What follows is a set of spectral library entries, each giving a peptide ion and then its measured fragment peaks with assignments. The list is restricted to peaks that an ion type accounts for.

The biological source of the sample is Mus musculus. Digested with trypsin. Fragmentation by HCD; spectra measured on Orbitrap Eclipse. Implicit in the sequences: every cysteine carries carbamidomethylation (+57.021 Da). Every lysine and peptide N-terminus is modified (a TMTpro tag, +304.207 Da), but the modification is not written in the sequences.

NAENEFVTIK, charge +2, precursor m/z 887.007
305.2145 25 tag ion
391.2625 9 a1
419.2574 50 b1
451.3200 100 y1
490.2944 24 b2
564.4039 41 y2
619.3372 42 b3
665.4518 87 y3
733.3802 33 b4
764.5201 35 y4
834.4277 19 a5
862.4225 82 b5
877.9998 15 precursor-H2O^2
878.4930 26 precursor-NH3^2
911.5884 29 y5
981.4963 27 a6
992.4651 9 b6-NH3
1009.4910 100 b6
1040.6315 12 y6
1080.5649 13 a7
1108.5597 91 b7
1154.6738 21 y7
1191.5973 36 b8-H2O
1209.6073 50 b8
1283.7172 10 y8
1304.6808 26 b9-H2O
1322.6920 22 b9
1354.7527 14 y9
P(correct): 0.99